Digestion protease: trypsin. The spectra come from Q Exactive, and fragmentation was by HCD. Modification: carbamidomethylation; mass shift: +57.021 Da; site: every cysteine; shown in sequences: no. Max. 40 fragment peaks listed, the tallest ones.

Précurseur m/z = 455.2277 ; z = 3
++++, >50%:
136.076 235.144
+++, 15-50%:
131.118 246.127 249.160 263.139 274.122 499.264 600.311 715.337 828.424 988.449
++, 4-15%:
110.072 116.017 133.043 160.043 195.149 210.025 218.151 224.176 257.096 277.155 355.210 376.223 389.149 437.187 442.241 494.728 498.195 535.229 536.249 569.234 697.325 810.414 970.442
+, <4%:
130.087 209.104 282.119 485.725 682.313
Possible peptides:
1. VYICIDTGSHAK (99%)
Monoisotopic mass: 1362.6602 Da
Intensity explained: 88%
Neutral mass: 1362.661 Da
Order not fixed by the main ion series: V1-Y2, A11-K12
Fragment ions:
110.072 → imm H
130.087 → y1-NH3
133.043 → imm C(cam)
136.076 → imm Y
209.104 → internal HA
218.151 → y2
235.144 → a2
246.127 → internal IC-CO
249.160 → internal YI-CO
263.139 → b2
274.122 → internal IC
277.155 → internal YI
282.119 → internal GSH
355.210 → y3
376.223 → b3
389.149 → internal CID
437.187 → internal YIC
442.241 → y4
485.725 → y9-H2O 2+
494.728 → y9 2+
499.264 → y5
536.249 → b4
600.311 → y6
697.325 → y7-H2O
715.337 → y7
810.414 → y8-H2O
828.424 → y8
970.442 → y9-H2O
988.449 → y9